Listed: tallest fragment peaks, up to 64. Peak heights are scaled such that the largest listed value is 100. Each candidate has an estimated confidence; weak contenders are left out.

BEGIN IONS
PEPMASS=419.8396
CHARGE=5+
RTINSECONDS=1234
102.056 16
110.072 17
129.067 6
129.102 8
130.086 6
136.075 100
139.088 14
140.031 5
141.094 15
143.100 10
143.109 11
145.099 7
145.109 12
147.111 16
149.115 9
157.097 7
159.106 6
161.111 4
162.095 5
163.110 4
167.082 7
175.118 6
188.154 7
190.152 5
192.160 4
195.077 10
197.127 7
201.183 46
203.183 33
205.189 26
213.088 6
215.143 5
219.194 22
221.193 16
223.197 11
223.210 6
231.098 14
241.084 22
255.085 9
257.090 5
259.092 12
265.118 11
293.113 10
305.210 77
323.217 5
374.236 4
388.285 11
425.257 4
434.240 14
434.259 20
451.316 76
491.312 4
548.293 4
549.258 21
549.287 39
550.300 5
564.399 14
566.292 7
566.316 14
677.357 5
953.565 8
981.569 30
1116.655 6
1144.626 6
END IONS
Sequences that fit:
1. (itraq8)-EDK(itraq8)YEEEIK(itraq8) (confident, 99%)
Modifications: an iTRAQ 8-plex tag on the N-terminus, an iTRAQ 8-plex tag on K3 and an iTRAQ 8-plex tag on K9
Elemental formula: C72[13C]21H151N20[15N]3O30
Calculated mass: 2094.1613 Da
Matched intensity: 39%
Ions assigned:
136.075  imm Y
305.210  tag ion
434.259  b1
451.316  y1
549.287  b2
564.399  y2
953.565  a3
981.569  b3
1144.626  b4

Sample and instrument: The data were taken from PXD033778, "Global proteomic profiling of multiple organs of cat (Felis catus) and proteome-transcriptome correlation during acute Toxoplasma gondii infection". The specimen is from Felis catus. The sample: time: 7 days post-infection. Digest: trypsin. Note that the instrument was TripleTOF 5600.